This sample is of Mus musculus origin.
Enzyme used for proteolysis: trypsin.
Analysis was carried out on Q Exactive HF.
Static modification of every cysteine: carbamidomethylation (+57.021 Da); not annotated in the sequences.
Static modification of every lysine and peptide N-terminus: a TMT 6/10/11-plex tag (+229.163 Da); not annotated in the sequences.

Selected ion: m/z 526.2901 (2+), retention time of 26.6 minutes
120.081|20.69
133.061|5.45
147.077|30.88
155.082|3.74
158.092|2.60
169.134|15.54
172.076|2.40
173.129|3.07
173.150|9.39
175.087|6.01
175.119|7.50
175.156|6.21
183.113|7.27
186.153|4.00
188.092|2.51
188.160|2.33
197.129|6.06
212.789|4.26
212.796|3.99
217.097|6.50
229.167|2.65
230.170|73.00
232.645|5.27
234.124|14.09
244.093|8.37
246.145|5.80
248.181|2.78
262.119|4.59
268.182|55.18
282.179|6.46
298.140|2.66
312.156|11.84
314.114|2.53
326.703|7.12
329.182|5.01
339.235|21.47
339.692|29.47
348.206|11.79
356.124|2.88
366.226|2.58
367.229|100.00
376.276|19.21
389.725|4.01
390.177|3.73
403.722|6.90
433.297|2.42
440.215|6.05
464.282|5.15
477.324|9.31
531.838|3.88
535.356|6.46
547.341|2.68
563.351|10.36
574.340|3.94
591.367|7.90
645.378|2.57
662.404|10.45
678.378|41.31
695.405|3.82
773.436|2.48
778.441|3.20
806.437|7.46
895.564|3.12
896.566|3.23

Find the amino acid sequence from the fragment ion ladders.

In neutral form, the 2+ precursor at m/z 526.2901 has a mass of 1050.566 Da.

b fragments, read from the N-terminus, starting with one proton (1.007):
b1 367.229: +366.222 = H with the terminal +229.16
b2 464.282: +97.053 = P
b3 563.351: +99.069 = V
b4 678.378: +115.027 = D
b5 806.437: +128.059 = Q
Gap from the last b ion to MH+ - H2O: 227.13 = a gap that could be A + R, or L/I + N, or Q + V

Putting the steps together: HPVDQ[gap 227.13]. This is not a full sequence.

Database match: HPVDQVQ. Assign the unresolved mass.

Gap 227.13 -> VQ (227.127)
The whole peptide comes to 1050.566 Da, against 1050.566 measured.

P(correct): 95%
Fragment assignments: 147.077 = y1 | 246.145 = y2 | 367.229 = b1 | 464.282 = b2 | 563.351 = b3 | 678.378 = b4 | 339.692 = b4^2 | 806.437 = b5 | 403.722 = b5^2 | 339.235 = a1 | 535.356 = a3 | 778.441 = a5 | 312.156 = internal-PVD | 440.215 = internal-PVDQ | 230.170 = whole tag